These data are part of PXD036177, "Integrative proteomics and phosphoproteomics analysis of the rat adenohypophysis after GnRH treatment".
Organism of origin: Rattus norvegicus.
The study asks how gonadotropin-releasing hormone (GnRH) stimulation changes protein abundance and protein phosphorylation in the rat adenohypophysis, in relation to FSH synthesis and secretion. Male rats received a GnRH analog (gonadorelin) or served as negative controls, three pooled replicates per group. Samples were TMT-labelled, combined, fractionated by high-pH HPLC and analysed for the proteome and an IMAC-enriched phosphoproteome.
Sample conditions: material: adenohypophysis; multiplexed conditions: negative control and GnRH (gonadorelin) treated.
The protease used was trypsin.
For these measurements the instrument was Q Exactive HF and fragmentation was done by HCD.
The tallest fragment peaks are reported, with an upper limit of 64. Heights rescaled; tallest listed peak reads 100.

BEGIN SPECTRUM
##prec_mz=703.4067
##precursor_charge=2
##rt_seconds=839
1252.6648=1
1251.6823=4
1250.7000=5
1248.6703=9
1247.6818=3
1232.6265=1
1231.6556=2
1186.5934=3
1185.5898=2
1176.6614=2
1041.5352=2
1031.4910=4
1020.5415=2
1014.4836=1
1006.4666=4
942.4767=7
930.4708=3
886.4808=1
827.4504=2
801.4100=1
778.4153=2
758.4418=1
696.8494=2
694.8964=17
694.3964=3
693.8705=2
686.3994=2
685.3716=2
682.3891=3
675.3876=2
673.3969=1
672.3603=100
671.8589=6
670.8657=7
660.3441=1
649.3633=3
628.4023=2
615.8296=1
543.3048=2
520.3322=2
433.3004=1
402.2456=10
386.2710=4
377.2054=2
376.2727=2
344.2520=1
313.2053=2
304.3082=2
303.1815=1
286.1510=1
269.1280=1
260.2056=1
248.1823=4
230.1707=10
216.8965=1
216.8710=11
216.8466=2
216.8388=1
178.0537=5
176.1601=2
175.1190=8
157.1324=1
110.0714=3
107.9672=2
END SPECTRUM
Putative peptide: (tmt)-RIEEESGK(tmt)
P(correct): 90%
Intensity explained: 17%; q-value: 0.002; Species: Rattus norvegicus; Measured neutral mass: 1404.799 Da; Order not shown by the fragments: I2-E3
Fragment ions: y1 at 376.27 | y2 at 433.30 | y3 at 520.33 | y4 at 649.36 | y5 at 778.42 | y7 at 1020.54 | b1 at 386.27 | b3 at 628.40 | b5 at 886.48 | precursor-H2O++ at 694.40 | precursor-NH3++ at 694.90 | tag ion at 230.17